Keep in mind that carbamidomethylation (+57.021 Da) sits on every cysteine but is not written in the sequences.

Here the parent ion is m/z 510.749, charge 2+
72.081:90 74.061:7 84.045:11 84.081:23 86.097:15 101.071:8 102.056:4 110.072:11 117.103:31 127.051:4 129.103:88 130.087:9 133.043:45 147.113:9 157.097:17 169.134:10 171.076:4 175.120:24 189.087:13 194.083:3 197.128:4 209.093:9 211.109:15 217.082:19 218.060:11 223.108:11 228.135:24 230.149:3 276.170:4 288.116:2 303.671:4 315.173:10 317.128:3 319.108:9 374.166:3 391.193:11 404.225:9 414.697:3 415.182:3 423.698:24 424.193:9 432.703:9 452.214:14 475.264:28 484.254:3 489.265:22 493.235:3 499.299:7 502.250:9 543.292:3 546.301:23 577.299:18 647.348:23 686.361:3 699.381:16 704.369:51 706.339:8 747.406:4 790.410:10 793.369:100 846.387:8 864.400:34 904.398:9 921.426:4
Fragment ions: 175.120 -> y1, 276.170 -> y2, 404.225 -> y3, 475.264 -> y4, 546.301 -> y5, 647.348 -> y6, 704.369 -> y7, 864.400 -> y8, 432.703 -> y8^2, 157.097 -> b2, 317.128 -> b3, 846.387 -> b9, 315.173 -> y6-18^2, 686.361 -> y7-18, 423.698 -> y8-18^2, 424.193 -> y8-17^2, 129.103 -> a2, 218.060 -> internal CG, 319.108 -> internal CGT, 72.081 -> immonium V, 74.061 -> immonium T, 84.045 -> immonium Q-17, 101.071 -> immonium Q, 133.043 -> immonium C(cam)
Top candidate: GVCGTAAQTR
Conf.: 98%
Modified residues: only the fixed ones
Chemical formula: C39H69N15O15S
Explained intensity: 54%
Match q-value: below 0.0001
Precursor neutral mass: 1019.483 Da
Residues whose order the peaks leave open: G1-V2

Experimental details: The sample was sourced from Burkholderia sp. H5.7(2011). Conditions of this sample: strain: SRS-46; genome: SAMN08567954; material: cells; treatment: untreated (no uranium); dose: 0 µM uranium; time: 1 day; medium: 4 M medium with 0.04% yeast extract. For digestion, trypsin was used. The mass spectrometer used for acquisition was Q Exactive.